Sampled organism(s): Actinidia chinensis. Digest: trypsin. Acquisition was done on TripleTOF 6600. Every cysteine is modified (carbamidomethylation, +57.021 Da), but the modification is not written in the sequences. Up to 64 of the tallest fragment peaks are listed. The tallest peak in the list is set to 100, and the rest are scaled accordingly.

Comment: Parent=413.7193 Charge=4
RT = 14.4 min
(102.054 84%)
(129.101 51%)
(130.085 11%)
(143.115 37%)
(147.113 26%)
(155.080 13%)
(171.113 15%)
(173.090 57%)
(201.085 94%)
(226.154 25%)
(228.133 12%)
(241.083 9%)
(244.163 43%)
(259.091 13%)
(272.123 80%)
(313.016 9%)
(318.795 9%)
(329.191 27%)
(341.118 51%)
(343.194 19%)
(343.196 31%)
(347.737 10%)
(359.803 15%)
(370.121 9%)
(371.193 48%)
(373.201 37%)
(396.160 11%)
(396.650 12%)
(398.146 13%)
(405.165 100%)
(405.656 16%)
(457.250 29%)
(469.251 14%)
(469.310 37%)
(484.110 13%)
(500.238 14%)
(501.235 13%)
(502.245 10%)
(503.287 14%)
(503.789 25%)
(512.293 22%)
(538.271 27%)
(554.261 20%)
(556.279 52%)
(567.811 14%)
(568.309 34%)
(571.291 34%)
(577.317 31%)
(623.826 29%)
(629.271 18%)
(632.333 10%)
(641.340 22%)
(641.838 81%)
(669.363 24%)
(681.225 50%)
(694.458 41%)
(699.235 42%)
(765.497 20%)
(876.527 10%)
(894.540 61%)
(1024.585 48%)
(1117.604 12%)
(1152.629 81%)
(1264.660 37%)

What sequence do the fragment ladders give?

The precursor ion (m/z 413.7193, charge 4+) has a neutral mass of 1650.848 Da.

y series, read from the C-terminus, beginning at water plus a proton (19.018):
y1 147.113: +128.095 = K
y2 244.163: +97.050 = P
y4 469.310: +225.147 = maybe K + P; order not shown
y6 694.458: +225.148 = maybe K + P; order not shown
y7 765.497: +71.039 = A
y8 894.540: +129.043 = E
y10 1152.629: +258.089 = a gap consistent with E + E
End of the y ladder to MH+: 499.23 = a gap that this step does not resolve

b ladder, read from the N-terminal end, beginning with a proton (1.007):
b2 201.085: +200.078 = maybe A + E; order not shown
b3 272.123: +71.038 = A
b4 371.193: +99.070 = V
b5 500.238: +129.045 = E
b6 629.271: +129.033 = E

Between the cleavages of b 629.271 and y 894.540, by the precursor mass: 129.05 = E

Result: [gap 200.078]AVEEEEA[gap 225.148][gap 225.147]PK, incomplete where a mass is shown.

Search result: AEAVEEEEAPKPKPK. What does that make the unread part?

200.078 = AE (calculated 200.080)
225.148 = PK (calculated 225.148)
225.147 = PK (calculated 225.148)
Its calculated mass is 1650.846 Da, and the precursor gives 1650.848.

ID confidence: 99%
Annotated peaks: 201.085 b2; 102.054 imm E; 1152.629 y10; 272.123 b3; 894.540 y8; 173.090 a2; 129.101 y1-H2O; 371.193 b4; 244.163 y2; 694.458 y6; 469.310 y4; 1264.660 y11-NH3; 568.309 y10-NH3 2+; 343.196 a4; 147.113 y1; 503.789 y9-NH3 2+; 226.154 y2-H2O; 512.293 y9 2+; 641.340 y11 2+; 765.497 y7; 629.271 b6; 171.113 internal AV; 503.287 y9-H2O 2+; 567.811 y10-H2O 2+; 500.238 b5; 259.091 internal EE; 130.085 y1-NH3; 876.527 y8-H2O; 632.333 y11-H2O 2+; 347.737 y6 2+; 241.083 internal EE-H2O